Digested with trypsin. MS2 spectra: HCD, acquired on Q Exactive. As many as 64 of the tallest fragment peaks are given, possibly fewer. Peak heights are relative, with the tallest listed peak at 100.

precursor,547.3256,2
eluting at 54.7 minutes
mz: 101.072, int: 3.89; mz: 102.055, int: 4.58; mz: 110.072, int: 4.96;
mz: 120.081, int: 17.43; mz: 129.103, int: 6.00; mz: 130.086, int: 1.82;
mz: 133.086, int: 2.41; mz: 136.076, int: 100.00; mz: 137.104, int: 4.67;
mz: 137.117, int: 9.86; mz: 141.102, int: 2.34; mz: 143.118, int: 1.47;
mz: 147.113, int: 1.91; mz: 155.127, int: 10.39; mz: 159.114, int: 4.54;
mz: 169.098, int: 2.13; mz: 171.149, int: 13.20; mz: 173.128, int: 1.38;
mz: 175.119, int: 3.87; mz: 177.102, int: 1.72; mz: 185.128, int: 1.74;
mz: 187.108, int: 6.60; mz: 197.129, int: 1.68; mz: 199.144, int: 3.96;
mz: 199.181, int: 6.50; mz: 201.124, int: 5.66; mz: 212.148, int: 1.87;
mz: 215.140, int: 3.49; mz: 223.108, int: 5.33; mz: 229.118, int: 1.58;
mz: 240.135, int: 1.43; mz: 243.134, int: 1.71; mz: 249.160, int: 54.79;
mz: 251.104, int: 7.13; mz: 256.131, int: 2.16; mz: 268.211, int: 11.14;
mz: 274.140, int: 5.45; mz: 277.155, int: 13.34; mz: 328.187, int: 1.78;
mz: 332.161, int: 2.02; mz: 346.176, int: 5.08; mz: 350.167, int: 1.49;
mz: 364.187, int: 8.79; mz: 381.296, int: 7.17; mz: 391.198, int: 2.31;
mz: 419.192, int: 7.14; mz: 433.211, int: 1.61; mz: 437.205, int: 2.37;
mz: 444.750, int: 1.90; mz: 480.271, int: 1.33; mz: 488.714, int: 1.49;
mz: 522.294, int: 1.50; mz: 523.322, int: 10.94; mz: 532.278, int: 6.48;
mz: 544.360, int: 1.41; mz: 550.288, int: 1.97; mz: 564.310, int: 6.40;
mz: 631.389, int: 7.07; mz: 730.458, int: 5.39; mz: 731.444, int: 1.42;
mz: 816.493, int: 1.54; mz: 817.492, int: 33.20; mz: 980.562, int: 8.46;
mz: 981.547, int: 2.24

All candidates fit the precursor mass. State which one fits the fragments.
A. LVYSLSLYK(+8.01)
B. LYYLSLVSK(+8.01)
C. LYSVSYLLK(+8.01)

C, i.e. LYSVSYLLK(+8.01).

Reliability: 99%
Fragment assignments:
136.076	Imm-Y
249.160	a2
817.492	y7
277.155	b2
268.211	y2
155.127	y1
137.117	y1-H2O
364.187	b3
980.562	y8
381.296	y3
251.104	internal YS
631.389	y5
187.108	internal SV
532.278	b5-H2O
274.140	internal SVS
730.458	y6
223.108	internal YS-CO
346.176	b3-H2O
159.114	internal SV-CO
437.205	internal YSVS
256.131	internal SVS-H2O
169.098	internal SV-H2O
550.288	b5
522.294	a5
544.360	y4